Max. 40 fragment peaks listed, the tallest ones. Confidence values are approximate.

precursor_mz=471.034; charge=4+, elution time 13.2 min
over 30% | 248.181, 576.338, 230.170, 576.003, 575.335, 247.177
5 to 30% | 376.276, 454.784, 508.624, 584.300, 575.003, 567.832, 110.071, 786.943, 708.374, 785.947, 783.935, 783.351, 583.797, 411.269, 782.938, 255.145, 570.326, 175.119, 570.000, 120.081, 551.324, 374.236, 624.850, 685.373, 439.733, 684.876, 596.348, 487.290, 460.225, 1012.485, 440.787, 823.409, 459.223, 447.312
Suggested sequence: [TMT6plex]-SK[TMT6plex]FSPENTRK[TMT6plex]
Reliability: 0.99
Runners-up: none in contention
PTMs: a TMT 6/10/11-plex tag on the N-terminus, a TMT 6/10/11-plex tag on K2 and a TMT 6/10/11-plex tag on K10; Matched intensity: 23%; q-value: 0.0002; Order not fixed by the main ion series: S1-F3, P5-E6, T8-R9
Ion assignments:
- intact tag, 230.170
- y1, 376.276
- b4^2, 454.784
- b6^2, 567.832
- b3^2, 411.269
- immonium F, 120.081
- y4^2, 374.236
- b7^2, 624.850
- y6^2, 487.290

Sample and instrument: Taxon: Homo sapiens. The sample: material: vitreous humor. Proteolysis was carried out with trypsin. Fragmentation was carried out by HCD, with Orbitrap Exploris 480 as the instrument.